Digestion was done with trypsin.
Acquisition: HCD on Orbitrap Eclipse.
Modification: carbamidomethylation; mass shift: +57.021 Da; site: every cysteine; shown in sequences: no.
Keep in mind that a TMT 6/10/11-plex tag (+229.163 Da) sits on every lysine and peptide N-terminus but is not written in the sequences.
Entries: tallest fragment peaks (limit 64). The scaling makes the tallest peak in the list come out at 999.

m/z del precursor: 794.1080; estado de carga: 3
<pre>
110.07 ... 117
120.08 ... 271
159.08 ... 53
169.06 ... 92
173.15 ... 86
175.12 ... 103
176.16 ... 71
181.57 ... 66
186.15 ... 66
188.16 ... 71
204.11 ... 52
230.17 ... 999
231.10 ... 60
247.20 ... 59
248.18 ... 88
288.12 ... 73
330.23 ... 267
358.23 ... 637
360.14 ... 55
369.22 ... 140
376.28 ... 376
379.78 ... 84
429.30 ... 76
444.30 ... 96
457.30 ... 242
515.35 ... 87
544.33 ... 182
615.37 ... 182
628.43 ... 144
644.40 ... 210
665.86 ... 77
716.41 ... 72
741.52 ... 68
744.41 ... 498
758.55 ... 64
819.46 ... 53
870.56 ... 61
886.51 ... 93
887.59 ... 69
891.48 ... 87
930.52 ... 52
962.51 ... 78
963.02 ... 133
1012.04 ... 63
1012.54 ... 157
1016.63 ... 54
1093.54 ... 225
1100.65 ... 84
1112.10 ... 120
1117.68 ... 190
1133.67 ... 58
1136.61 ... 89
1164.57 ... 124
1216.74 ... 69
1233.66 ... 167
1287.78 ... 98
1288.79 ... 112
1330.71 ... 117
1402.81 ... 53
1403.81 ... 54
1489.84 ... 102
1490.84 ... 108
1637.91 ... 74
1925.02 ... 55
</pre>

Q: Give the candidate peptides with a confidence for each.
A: QVSAEFSDAVTEEILRK
Conf.: firm, 99%

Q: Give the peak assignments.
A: 230.17 -> tag ion | 358.23 -> b1+ | 744.41 -> b5+ | 376.28 -> y1+ | 120.08 -> Imm-F | 330.23 -> a1+ | 457.30 -> b2+ | 1093.54 -> b8+ | 644.40 -> y9++ | 1117.68 -> y7+ | 544.33 -> b3+ | 615.37 -> b4+ | 628.43 -> y3-NH3+ | 963.02 -> y15++ M+1 | 1164.57 -> b9+ | 1288.79 -> y9+ M+1 | 1490.84 -> y11+ M+1 | 1489.84 -> y11+ | 1287.78 -> y9+ | 444.30 -> y5++ | 891.48 -> b6+ | 515.35 -> y2-NH3+ | 1100.65 -> y7-NH3+ | 379.78 -> y4++ | 962.51 -> y15++ | 429.30 -> a2+ | 288.12 -> int. SAE | 716.41 -> a5+ | 1216.74 -> y8+ | 887.59 -> y5+ | 741.52 -> y4-NH3+ | 758.55 -> y4+ | 870.56 -> y5-NH3+ | 231.10 -> int. TE | 360.14 -> int. TEE | 1403.81 -> y10+ M+1 | 1016.63 -> y6+ | 159.08 -> int. SA | 1402.81 -> y10+

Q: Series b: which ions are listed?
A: b1, b2, b3, b4, b5, b6, b8 and b9.